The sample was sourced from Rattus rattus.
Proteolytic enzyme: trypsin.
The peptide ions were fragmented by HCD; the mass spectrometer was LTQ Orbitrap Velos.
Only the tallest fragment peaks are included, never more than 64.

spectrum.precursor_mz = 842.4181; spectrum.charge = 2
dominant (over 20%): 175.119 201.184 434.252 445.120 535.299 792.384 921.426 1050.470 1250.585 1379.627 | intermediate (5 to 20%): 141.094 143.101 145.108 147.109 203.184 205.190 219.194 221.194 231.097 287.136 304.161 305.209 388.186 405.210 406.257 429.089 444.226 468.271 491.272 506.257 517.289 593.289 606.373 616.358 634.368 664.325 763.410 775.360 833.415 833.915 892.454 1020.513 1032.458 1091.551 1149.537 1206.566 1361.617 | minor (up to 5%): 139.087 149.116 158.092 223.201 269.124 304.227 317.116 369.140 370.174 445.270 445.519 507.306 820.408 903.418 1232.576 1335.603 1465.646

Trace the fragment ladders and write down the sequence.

The precursor ion at m/z 842.4181 carries charge 2+, so its neutral mass is 1682.822 Da.

For the y series, read from the C-terminus and start from water plus a proton (19.018):
y1 175.119: +156.101 = R
y2 304.161: +129.042 = E
y3 405.210: +101.049 = T
y4 506.257: +101.047 = T
y5 593.289: +87.032 = S
y6 664.325: +71.036 = A
y7 792.384: +128.059 = Q
y8 921.426: +129.042 = E
y9 1050.470: +129.044 = E
y10 1149.537: +99.067 = V
y11 1250.585: +101.048 = T
MH+ minus the last y ion: 433.24 = E with the terminal +304.21

Reading from the N-terminal end, the b series starts at a proton (1.007):
b1 434.252: +433.245 = E with the terminal +304.21
b2 535.299: +101.047 = T
b3 634.368: +99.069 = V
b4 763.410: +129.042 = E
b5 892.454: +129.044 = E
b6 1020.513: +128.059 = Q
b7 1091.551: +71.038 = A

The sequence assigned to this spectrum is (+304.21)-ETVEEQASTTER, and its computed mass is 1682.827 Da.

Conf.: confident
Fragment ions:
m/z 434.25: b1
m/z 175.12: y1
m/z 1250.59: y11
m/z 535.30: b2
m/z 1050.47: y9
m/z 792.38: y7
m/z 921.43: y8
m/z 763.41: b4
m/z 634.37: b3
m/z 1149.54: y10
m/z 517.29: b2-H2O
m/z 664.33: y6
m/z 892.45: b5
m/z 593.29: y5
m/z 1020.51: b6
m/z 833.92: precursor-H2O²⁺ iso1
m/z 406.26: a1
m/z 833.42: precursor-H2O²⁺
m/z 388.19: y3-NH3
m/z 616.36: b3-H2O
m/z 606.37: a3
m/z 775.36: y7-NH3
m/z 305.21: cleaved tag
m/z 1091.55: b7
m/z 1032.46: y9-H2O
m/z 506.26: y4
m/z 405.21: y3
m/z 304.16: y2
m/z 287.14: y2-NH3
m/z 231.10: int TE
m/z 158.09: y1-NH3
m/z 507.31: a2
m/z 903.42: y8-H2O
m/z 1232.58: y11-H2O